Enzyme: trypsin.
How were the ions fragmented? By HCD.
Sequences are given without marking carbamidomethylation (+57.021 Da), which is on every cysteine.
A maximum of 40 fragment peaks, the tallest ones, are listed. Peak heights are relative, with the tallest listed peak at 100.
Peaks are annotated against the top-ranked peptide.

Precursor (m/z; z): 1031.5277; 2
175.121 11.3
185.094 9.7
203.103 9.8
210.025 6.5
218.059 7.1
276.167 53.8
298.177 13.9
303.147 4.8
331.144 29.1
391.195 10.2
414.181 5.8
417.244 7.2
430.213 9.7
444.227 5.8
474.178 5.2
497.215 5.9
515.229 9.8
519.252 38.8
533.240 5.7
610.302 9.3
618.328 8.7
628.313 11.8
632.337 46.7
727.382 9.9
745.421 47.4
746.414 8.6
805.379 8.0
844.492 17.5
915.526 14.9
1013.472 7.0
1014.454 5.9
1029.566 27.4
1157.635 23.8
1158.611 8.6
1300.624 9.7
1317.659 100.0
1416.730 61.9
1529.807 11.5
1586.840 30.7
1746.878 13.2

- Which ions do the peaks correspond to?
  y1 +R at 175.121; y2 +T at 276.167; y3 +D at 391.195; y5 +GA at 519.252; y6 +L at 632.337; y7 +I at 745.421; y8 +V at 844.492; y9 +A at 915.526; y10 +N at 1029.566; y11 +Q at 1157.635; y12 +C at 1317.659; y13 +V at 1416.730; y14 +L at 1529.807; y15 +G at 1586.840; y16 +C at 1746.878; b2 +TT at 203.103; b5 +ICG at 533.240; y4-H2O at 444.227; b2-H2O at 185.094; b3-H2O at 298.177; b5-H2O at 515.229; b6-H2O at 628.313; b7-H2O at 727.382; internal CG at 218.059; internal ICG at 331.144; internal CGLV at 430.213; internal CQNA at 474.178

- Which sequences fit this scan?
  {"TTICGLVCQNAVILGADTR": "99%"}

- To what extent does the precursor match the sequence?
  Calculated m/z: 1031.5246; error: +3.0 ppm.

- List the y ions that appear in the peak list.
  y1, y2, y3, y5, y6, y7, y8, y9, y10, y11, y12, y13, y14, y15 and y16.